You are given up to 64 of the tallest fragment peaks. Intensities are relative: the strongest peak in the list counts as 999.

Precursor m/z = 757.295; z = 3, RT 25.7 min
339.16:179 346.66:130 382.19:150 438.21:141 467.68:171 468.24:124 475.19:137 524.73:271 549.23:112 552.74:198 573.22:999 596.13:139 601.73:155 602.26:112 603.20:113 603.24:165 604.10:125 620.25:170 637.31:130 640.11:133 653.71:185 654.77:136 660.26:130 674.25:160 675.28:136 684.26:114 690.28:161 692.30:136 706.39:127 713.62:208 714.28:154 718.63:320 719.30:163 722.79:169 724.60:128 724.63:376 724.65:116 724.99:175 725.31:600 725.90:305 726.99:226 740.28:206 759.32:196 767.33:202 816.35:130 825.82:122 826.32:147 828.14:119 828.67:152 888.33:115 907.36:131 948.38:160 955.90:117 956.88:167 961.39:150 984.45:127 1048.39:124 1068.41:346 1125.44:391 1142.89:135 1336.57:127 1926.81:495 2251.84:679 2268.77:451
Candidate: NMGGPYGGGNYGPGGS[Phospho]GGSGGYGGR
Confidence: low, 50%
Also possible: NMGGPYGGGNYGPGGSGGS[Phospho]GGYGGR [low, 40%]
Source protein: Heterogeneous nuclear ribonucleoproteins A2/B1 (HNRNPA2B1, P22626) | Position in protein: 326-350 | Organism: Homo sapiens | Observed mass: 2268.863 Da
Peak identities, taking the likeliest candidate: 767.33 y9, 467.68 y10^2, 1048.39 y12, 573.22 y13^2, 601.73 y14^2, 740.28 y16^2, 825.82 y19^2, 907.36 y20^2, 620.25 b6, 1068.41 b11, 1125.44 b12, 549.23 y6-17, 692.30 y8-18, 346.66 y8-18^2, 552.74 y14-98^2, 674.25 y15-18^2, 1926.81 y23-98, 888.33 b10-17, 724.63 p-98^3, 826.32 y19^2 isotope

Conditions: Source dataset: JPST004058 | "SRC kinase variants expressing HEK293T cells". Taxon: Homo sapiens. The sample: strain: HEK293T; material: cell lysate; extract: TiO2 phosphopeptide enrichment. The proteins were cleaved with trypsin.